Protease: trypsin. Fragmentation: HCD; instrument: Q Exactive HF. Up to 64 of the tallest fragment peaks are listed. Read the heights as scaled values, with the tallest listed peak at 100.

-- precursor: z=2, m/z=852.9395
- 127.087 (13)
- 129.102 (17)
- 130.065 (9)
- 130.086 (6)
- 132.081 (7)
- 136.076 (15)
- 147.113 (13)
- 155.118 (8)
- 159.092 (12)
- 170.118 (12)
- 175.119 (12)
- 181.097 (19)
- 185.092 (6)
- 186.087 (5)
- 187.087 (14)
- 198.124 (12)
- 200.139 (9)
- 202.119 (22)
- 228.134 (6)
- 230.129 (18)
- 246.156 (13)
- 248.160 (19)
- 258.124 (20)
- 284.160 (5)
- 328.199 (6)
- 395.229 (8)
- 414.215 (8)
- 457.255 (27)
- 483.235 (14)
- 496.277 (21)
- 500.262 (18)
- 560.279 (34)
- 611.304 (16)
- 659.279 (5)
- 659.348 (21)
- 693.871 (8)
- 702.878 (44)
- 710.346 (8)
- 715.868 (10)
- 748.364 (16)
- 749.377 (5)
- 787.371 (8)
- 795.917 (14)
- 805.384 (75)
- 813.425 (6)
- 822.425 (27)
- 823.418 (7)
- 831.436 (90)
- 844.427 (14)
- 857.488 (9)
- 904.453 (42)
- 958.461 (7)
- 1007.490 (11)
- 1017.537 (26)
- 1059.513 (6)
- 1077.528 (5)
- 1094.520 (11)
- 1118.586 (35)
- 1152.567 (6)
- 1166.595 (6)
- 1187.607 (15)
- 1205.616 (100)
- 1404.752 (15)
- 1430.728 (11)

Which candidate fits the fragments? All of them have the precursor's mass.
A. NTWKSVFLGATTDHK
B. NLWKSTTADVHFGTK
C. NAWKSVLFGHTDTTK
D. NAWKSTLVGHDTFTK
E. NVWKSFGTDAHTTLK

The peptide is NAWKSTLVGHDTFTK (D).

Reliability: 0.99
What each peak is:
- 129.10: y1-H2O
- 130.09: y1-NH3
- 147.11: y1
- 159.09: immonium W
- 186.09: b2
- 230.13: AW-CO internal
- 248.16: y2
- 258.12: AW internal
- 395.23: y3
- 483.24: b4-NH3
- 496.28: y4
- 500.26: b4
- 611.30: y5
- 748.36: y6
- 787.37: y7-H2O
- 795.92: y14 2+
- 805.38: y7
- 844.43: precursor-NH3 2+
- 904.45: y8
- 1017.54: y9
- 1118.59: y10
- 1187.61: y11-H2O
- 1205.62: y11